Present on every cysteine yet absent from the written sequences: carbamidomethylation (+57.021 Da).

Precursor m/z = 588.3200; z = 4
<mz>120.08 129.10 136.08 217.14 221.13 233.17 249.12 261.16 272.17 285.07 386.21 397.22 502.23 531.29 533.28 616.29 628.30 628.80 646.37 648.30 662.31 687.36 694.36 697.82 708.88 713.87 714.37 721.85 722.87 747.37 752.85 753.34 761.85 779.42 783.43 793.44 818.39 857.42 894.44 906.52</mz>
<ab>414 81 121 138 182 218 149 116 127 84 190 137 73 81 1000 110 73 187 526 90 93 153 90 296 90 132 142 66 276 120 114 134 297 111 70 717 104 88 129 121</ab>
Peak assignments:
533.28 → y4
793.44 → y6
646.37 → y5
120.08 → imm(F)
722.87 → b14^2
233.17 → int IF-CO
386.21 → y3
221.13 → a2
687.36 → b13^2
249.12 → b2
714.37 → b14-NH3^2
397.22 → y6^2
713.87 → b14-H2O^2
272.17 → y2
906.52 → y7
261.16 → int IF
779.42 → b15^2
662.31 → b6
Possible identities:
1. TFEGNLTTKPINGAIFIFNPR - high
Mods: none
Calculated monoisotopic mass: 2349.2481 Da
Backbone bonds with an ion: 9 of 20
Species: Homo sapiens
Measured neutral mass: 2349.251 Da
Stretches of unproven order: T1-F2, E3-L6, T7-G13, P20-R21

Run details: This sample is of Homo sapiens origin. The protease here was trypsin. The technique used to fragment the peptides was HCD.